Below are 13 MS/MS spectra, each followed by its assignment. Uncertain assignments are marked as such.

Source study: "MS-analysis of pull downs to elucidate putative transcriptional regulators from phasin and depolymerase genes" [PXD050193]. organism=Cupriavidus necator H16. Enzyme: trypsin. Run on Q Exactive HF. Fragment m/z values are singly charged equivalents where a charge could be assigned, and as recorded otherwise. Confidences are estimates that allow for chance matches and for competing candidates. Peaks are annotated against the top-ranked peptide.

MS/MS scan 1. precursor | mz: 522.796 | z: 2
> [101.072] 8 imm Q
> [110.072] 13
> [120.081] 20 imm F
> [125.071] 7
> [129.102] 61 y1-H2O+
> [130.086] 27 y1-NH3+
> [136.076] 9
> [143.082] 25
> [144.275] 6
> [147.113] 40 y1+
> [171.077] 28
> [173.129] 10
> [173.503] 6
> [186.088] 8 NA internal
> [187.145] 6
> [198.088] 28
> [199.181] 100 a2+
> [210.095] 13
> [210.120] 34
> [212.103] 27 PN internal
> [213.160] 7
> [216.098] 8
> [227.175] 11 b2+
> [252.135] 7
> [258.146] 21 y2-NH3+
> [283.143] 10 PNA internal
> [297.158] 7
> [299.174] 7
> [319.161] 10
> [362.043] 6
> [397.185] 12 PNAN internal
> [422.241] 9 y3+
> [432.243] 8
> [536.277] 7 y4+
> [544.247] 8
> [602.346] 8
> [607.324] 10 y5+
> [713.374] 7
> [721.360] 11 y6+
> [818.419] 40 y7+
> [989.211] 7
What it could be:
- IIPNANFQK - 0.50
- ILPNANFQK - 0.50
Neutral mass: 1043.577 Da

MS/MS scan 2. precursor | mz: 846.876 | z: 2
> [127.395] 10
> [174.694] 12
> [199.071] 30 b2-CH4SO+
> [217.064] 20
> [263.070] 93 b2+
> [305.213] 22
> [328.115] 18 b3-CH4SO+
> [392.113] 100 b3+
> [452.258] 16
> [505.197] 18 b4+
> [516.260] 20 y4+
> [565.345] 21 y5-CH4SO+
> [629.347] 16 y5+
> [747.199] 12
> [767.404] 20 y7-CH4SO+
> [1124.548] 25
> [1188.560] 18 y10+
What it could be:
- M[Oxidation]DEIEDLSDLPM[Oxidation]PR - 0.90
Share of listed intensity explained: 75%
Bond coverage: 5 of 13
Protein: Uncharacterized protein (H16_A2510, Q0K8S3)
Neutral mass: 1691.737 Da

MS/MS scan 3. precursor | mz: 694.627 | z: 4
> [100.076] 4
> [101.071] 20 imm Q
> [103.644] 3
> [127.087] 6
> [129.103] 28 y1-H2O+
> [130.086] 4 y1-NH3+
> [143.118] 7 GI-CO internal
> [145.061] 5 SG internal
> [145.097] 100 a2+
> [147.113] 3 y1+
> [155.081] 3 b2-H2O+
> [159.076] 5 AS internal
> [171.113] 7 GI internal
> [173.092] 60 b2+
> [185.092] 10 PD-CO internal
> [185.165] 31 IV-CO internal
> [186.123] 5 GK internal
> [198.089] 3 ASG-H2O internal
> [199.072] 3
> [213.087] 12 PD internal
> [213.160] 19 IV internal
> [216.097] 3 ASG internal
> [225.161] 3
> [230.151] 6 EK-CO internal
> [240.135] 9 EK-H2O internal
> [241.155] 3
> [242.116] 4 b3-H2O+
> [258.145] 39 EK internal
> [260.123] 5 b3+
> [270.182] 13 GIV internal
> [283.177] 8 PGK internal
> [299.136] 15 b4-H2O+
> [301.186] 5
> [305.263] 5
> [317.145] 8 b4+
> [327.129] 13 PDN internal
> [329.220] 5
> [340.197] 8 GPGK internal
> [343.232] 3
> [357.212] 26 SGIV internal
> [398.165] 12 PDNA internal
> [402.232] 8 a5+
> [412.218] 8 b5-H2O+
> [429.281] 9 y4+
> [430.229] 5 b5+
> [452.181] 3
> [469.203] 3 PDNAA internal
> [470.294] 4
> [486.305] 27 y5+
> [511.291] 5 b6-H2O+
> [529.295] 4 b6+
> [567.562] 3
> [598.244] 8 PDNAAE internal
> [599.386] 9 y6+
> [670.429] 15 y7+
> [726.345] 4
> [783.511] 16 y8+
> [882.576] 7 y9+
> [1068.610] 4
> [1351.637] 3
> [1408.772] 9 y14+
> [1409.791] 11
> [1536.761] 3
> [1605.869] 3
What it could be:
- TASGIVIPDNAAEKPDQGEVLAIGPGKK - 0.90
Share of listed intensity explained: 89%
Bond coverage: 13 of 27
Protein: Co-chaperonin GroES (groES, Q0KDR8)
Neutral mass: 2774.479 Da

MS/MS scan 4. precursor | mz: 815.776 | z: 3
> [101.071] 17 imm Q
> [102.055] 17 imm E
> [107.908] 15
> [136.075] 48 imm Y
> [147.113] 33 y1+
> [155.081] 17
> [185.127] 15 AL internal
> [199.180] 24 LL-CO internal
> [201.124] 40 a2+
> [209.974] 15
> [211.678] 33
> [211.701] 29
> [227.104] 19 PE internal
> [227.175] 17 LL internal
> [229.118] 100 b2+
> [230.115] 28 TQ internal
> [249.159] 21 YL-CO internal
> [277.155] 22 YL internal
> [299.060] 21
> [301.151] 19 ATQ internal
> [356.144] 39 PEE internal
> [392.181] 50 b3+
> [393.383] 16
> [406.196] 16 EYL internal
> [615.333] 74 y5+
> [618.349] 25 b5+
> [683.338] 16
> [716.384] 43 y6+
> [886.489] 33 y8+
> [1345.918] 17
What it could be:
- VEYLLLSGEALAATQAVTPEELK - 0.90
Share of listed intensity explained: 80%
Bond coverage: 7 of 22
Protein: Periplasmic chaperone PpiD (H16_A1499, Q0KBJ0)
Neutral mass: 2444.306 Da

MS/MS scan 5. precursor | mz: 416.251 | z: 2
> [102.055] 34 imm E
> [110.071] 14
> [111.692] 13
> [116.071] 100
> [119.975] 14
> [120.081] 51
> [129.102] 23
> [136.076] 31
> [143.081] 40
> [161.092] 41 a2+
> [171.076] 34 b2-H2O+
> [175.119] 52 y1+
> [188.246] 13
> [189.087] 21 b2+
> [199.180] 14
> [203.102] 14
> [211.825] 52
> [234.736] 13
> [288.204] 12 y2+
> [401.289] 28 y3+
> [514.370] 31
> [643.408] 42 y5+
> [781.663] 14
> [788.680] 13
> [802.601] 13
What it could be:
- TSLELLR - 0.95
Share of listed intensity explained: 36%
Bond coverage: 4 of 6
Protein: DUF1839 domain-containing protein (BJN34_20155, A0A1U9UVA6)
Neutral mass: 830.487 Da

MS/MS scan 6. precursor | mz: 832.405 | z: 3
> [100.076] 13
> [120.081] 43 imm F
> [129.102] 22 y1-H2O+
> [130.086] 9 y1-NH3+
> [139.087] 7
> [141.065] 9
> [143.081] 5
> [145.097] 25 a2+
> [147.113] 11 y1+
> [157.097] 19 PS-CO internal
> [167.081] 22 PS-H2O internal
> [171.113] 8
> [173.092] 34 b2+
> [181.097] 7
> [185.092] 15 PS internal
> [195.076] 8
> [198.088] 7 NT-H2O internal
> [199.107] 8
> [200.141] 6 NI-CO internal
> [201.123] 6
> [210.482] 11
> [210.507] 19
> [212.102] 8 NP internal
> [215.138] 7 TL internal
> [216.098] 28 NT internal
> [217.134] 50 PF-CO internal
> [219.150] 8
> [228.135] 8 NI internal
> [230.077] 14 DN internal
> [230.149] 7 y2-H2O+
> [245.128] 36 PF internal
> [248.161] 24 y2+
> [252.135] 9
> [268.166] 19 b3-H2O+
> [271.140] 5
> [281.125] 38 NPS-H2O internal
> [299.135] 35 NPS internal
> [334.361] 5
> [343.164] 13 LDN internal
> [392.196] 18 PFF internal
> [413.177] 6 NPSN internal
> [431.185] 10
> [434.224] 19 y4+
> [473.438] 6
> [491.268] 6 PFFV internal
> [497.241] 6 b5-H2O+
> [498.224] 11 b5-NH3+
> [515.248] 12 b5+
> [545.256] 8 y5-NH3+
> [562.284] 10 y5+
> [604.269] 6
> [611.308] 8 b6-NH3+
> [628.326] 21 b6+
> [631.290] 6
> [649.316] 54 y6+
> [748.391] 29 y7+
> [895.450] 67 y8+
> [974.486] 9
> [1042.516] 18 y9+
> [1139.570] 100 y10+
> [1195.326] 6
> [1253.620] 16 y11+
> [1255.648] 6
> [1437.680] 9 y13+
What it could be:
- ATLDNINTTNPSNPFFVSQGETK - 0.99
Share of listed intensity explained: 84%
Bond coverage: 14 of 22
Protein: Outer membrane receptor, TonB dependent (fhuE, Q0K0L0)
Neutral mass: 2494.193 Da

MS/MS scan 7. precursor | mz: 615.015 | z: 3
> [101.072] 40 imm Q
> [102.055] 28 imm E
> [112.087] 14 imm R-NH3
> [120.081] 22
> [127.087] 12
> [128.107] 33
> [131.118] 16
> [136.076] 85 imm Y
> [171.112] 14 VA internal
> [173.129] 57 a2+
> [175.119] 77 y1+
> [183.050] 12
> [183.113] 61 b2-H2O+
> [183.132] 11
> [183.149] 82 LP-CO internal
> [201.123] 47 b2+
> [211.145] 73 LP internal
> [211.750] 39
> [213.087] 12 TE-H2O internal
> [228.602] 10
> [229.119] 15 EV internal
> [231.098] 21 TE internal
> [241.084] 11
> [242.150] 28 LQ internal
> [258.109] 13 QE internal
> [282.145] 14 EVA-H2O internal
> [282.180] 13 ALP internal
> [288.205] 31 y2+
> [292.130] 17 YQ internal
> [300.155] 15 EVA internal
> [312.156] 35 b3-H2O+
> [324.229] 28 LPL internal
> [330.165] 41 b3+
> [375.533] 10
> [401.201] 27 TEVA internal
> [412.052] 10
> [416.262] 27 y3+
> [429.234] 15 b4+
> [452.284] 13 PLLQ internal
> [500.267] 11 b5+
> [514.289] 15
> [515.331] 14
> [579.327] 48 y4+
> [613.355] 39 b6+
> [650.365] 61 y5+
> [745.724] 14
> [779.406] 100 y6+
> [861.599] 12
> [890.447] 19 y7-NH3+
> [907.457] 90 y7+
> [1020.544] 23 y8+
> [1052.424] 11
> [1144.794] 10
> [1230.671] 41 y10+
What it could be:
- VTEVALPLLQEAYQLR - 0.99
Share of listed intensity explained: 84%
Bond coverage: 13 of 15
Protein: Polyribonucleotide nucleotidyltransferase (pnp, Q0KCT4)
Neutral mass: 1842.023 Da

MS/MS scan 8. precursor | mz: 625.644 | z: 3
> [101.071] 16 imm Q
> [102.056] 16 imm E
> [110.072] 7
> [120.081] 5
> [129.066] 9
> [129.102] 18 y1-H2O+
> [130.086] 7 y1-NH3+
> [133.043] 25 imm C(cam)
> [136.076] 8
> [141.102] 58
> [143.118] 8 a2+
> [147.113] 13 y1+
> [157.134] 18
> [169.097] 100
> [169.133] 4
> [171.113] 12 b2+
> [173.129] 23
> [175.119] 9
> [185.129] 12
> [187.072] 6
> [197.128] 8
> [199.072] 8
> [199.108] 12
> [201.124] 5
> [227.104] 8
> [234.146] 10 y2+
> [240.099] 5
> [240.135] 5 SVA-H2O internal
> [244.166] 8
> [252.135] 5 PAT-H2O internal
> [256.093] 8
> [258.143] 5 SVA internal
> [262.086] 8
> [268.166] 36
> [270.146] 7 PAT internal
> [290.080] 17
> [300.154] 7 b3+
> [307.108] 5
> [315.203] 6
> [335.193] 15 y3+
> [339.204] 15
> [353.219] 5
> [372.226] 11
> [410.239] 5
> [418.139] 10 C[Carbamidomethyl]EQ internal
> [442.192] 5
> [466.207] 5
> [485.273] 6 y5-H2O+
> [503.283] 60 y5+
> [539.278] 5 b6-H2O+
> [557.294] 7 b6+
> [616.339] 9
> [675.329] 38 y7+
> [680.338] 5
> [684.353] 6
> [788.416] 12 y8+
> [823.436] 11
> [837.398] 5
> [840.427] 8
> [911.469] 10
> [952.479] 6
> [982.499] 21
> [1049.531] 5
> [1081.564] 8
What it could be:
- LGESVAIC[Carbamidomethyl]EQIGDPATSK - 0.99
Share of listed intensity explained: 36%
Bond coverage: 9 of 17
Protein: DNA mismatch repair protein MutS (mutS, Q0KCC0)
Neutral mass: 1873.910 Da

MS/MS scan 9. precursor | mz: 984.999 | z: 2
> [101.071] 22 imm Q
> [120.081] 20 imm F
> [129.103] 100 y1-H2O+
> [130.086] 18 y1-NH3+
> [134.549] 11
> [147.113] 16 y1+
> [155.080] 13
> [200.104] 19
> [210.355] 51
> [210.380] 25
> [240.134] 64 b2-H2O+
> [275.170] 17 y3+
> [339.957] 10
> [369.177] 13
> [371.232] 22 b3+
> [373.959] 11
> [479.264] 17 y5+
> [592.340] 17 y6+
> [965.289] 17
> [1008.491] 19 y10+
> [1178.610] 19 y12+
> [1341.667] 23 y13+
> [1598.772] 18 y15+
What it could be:
- EKIEQYGLTAEDLGFGAK - 0.90
Share of listed intensity explained: 70%
Bond coverage: 8 of 17
Protein: H-NS histone family protein (H16_B0227, Q0K4P6)
Neutral mass: 1967.983 Da

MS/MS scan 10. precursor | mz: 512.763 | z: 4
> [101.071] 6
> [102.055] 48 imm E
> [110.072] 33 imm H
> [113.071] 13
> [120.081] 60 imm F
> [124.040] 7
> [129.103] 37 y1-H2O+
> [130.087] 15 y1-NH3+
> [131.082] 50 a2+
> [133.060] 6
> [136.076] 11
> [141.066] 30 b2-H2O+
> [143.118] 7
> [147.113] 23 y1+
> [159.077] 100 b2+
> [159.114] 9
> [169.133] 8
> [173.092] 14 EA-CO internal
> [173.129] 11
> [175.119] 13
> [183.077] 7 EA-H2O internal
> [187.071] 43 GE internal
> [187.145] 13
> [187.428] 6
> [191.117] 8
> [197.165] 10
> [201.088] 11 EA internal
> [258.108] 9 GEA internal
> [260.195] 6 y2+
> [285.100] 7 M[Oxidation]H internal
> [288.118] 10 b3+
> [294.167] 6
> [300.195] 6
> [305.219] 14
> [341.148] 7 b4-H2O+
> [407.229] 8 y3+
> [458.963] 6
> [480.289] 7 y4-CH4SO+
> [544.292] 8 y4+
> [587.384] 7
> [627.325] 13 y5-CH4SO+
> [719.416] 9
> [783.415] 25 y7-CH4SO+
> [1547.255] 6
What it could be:
- TGEAFERPVTLGVM[Oxidation]HM[Oxidation]LK - 0.90
Share of listed intensity explained: 76%
Bond coverage: 6 of 17
Protein: DNA-directed RNA polymerase subunit beta (rpoB, Q0K606)
Neutral mass: 2047.023 Da

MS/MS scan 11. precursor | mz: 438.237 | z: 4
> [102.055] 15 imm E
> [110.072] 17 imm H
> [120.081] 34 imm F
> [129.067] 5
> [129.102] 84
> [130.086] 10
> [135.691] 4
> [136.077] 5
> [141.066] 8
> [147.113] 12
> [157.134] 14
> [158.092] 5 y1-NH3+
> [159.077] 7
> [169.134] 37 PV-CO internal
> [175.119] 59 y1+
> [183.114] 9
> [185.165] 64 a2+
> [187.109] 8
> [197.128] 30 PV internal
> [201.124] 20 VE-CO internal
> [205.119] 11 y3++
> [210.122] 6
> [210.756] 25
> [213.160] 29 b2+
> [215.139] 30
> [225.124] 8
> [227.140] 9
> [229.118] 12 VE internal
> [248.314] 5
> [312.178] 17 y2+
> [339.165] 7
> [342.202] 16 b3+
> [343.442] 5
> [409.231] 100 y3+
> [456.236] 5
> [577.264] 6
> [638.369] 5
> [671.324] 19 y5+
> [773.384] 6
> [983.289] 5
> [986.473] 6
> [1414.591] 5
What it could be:
- IVELNPVGEKFDPHR - 0.90
Share of listed intensity explained: 62%
Bond coverage: 6 of 14
Protein: Protein GrpE (grpE, Q0KCJ3)
Neutral mass: 1748.919 Da

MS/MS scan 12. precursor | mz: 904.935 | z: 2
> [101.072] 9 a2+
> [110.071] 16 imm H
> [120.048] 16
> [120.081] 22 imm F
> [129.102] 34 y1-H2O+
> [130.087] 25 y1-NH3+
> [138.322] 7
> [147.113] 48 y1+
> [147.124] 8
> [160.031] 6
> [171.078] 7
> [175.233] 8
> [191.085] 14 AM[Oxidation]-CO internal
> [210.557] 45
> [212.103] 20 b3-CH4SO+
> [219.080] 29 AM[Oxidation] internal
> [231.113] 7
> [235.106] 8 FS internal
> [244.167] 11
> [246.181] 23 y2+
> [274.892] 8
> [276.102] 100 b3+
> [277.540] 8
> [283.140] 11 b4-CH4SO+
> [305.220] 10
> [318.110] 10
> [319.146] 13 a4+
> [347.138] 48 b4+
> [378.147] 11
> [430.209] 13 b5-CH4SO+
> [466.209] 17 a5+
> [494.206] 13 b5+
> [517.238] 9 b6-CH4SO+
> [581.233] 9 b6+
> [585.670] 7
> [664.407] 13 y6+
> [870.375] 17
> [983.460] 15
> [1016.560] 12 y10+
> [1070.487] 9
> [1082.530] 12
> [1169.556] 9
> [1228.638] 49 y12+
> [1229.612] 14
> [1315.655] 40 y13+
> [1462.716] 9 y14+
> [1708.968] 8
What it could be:
- GAM[Oxidation]AFSPDGSHAYAALVK - 0.90
Share of listed intensity explained: 71%
Bond coverage: 8 of 17
Neutral mass: 1807.855 Da

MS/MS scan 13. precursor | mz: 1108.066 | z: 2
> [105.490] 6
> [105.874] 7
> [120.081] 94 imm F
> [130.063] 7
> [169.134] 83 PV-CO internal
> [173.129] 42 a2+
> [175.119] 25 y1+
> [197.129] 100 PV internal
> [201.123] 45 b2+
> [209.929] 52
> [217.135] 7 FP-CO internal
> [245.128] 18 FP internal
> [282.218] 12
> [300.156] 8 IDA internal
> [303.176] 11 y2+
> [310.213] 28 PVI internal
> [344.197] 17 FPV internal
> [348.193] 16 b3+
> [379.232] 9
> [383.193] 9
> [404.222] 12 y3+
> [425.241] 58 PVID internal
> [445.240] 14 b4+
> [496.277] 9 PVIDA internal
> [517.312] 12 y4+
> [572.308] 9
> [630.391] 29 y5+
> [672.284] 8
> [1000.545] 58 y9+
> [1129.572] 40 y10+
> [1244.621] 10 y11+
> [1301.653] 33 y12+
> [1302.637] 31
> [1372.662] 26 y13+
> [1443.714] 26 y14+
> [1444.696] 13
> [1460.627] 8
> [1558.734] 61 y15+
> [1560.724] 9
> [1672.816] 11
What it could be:
- SLFPVIDAAGDEPSADLLTQR - 0.70
- SIFPVIDAAGDEPSADLLTQR - 0.30
Neutral mass: 2214.117 Da